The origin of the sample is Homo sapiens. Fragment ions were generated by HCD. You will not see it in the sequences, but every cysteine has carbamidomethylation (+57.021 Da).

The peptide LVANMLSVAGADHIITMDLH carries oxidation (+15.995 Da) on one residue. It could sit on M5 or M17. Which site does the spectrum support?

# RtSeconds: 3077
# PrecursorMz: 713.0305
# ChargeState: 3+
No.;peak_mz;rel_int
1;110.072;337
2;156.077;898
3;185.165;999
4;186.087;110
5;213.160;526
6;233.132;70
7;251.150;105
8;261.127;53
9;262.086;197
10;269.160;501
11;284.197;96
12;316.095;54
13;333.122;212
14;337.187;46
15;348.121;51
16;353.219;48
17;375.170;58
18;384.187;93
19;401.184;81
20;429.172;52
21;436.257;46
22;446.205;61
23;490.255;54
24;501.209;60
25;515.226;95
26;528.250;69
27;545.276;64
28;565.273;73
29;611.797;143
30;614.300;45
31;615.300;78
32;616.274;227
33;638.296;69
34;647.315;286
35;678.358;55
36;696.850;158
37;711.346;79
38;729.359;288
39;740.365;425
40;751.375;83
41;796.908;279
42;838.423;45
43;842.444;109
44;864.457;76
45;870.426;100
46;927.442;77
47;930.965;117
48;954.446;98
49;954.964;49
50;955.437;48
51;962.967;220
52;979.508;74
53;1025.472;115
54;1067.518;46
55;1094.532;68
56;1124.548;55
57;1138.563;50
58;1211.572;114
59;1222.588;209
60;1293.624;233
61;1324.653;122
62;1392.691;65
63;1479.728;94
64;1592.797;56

The modification is located at M5, i.e. LVANM(ox)LSVAGADHIITMDLH. The observation of y(12)(2+) at 647.315, y(6) at 729.359 and y(14)(2+) at 740.365 is consistent with M5 and inconsistent with M17.

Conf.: very strong
Marked peaks:
* 110.07 = Imm-H
* 156.08 = y(1)
* 185.17 = a(2)
* 186.09 = AN internal
* 213.16 = b(2)
* 233.13 = M(ox)L-28 internal
* 251.15 = y(2)-18
* 261.13 = M(ox)L internal
* 262.09 = NM(ox) internal
* 269.16 = y(2)
* 284.20 = b(3)
* 333.12 = ANM(ox) internal
* 348.12 = TMD internal
* 375.17 = NM(ox)L internal
* 384.19 = y(3)
* 446.21 = ANM(ox)L internal
* 490.26 = y(8)(2+)
* 515.23 = y(4)
* 528.25 = b(5)-17
* 545.28 = b(5)
* 611.80 = y(11)(2+)
* 616.27 = y(5)
* 647.32 = y(12)(2+)
* 696.85 = y(13)(2+)
* 711.35 = y(6)-18
* 729.36 = y(6)
* 740.37 = y(14)(2+)
* 796.91 = y(15)(2+)
* 838.42 = y(16)-64(2+)
* 842.44 = y(7)
* 870.43 = y(16)(2+)
* 927.44 = y(17)(2+)
* 930.97 = y(18)-64(2+)
* 954.45 = y(18)-17(2+)
* 962.97 = y(18)(2+)
* 979.51 = y(8)
* 1094.53 = y(9)
* 1222.59 = y(11)
* 1293.62 = y(12)
* 1392.69 = y(13)
* 1479.73 = y(14)
* 1592.80 = y(15)